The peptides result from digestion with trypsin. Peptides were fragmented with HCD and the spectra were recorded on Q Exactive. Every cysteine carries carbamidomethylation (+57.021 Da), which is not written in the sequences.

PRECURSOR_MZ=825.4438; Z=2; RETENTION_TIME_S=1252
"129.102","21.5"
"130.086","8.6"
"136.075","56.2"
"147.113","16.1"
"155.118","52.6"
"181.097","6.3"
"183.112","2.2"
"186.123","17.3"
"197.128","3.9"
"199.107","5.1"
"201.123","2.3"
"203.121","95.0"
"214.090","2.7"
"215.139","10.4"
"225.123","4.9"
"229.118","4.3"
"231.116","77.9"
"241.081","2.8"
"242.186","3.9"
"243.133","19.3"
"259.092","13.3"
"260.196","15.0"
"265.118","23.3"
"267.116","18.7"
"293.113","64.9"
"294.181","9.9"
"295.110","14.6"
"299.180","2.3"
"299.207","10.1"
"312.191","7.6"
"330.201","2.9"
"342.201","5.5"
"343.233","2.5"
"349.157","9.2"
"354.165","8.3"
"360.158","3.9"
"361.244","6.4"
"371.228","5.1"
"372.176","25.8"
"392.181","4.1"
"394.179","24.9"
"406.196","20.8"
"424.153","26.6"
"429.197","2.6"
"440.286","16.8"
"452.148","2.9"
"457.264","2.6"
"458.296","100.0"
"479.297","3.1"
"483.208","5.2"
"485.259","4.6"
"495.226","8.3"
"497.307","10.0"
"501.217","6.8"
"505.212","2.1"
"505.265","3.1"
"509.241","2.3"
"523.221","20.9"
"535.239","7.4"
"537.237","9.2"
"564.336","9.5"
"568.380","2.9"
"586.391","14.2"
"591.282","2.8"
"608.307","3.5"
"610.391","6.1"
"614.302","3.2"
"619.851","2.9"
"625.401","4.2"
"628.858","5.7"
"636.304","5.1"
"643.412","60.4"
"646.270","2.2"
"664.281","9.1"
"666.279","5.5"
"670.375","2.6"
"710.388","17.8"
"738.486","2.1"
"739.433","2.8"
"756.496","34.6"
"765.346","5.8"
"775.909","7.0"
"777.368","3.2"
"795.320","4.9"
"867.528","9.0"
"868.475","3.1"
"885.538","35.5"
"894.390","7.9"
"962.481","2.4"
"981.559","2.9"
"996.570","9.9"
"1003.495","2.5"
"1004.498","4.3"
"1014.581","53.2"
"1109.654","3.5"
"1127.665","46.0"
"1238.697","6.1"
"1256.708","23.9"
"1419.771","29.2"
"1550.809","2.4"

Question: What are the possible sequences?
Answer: VMYELEEIGKPTLK (99%)

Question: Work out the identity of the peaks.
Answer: 458.30: y4, 203.12: a2, 231.12: b2, 293.11: internal YE, 643.41: y6, 136.08: immonium Y, 1014.58: y9, 1127.67: y10, 885.54: y8, 756.50: y7, 1419.77: y12, 424.15: internal MYE, 372.18: internal ELE, 394.18: b3, 1256.71: y11, 265.12: internal YE-CO, 129.10: y1-H2O, 523.22: b4, 406.20: internal YEL, 243.13: internal EL, 267.12: internal MY-CO, 710.39: y12²⁺, 186.12: internal GK, 440.29: y4-H2O, 147.11: y1, 260.20: y2, 295.11: internal MY, 586.39: y5, 259.09: internal EE, 215.14: internal TL, 299.21: internal IGK, 294.18: internal PTL-H2O, 996.57: y9-H2O, 564.34: y10²⁺, 537.24: internal MYEL, 867.53: y8-H2O, 130.09: y1-NH3, 354.17: internal ELE-H2O, 495.23: a4, 894.39: b7, 312.19: internal PTL, 535.24: internal YELE, 775.91: y13²⁺, 501.22: internal ELEE, 361.24: y3, 181.10: internal PT-H2O, 1238.70: y11-H2O, 765.35: b6, 628.86: y11²⁺, 636.30: b5, 199.11: internal PT, 225.12: internal EL-H2O, 485.26: internal LEEI, 625.40: y6-H2O, 242.19: y2-H2O, 197.13: internal TL-H2O, 608.31: a5, 1109.65: y10-H2O, 568.38: y5-H2O, 619.85: y11-H2O²⁺, 241.08: internal EE-H2O, 429.20: internal EEIG, 343.23: y3-H2O, 1550.81: y13, 505.21: b4-H2O, 738.49: y7-H2O

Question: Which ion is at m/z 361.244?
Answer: m/z 361.244 is assigned as y3, that is, the last 3 residues (TLK), charge 1+.

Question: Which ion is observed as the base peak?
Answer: The identity of the m/z 458.296 peak is y4: the last 4 residues (PTLK), charge 1+.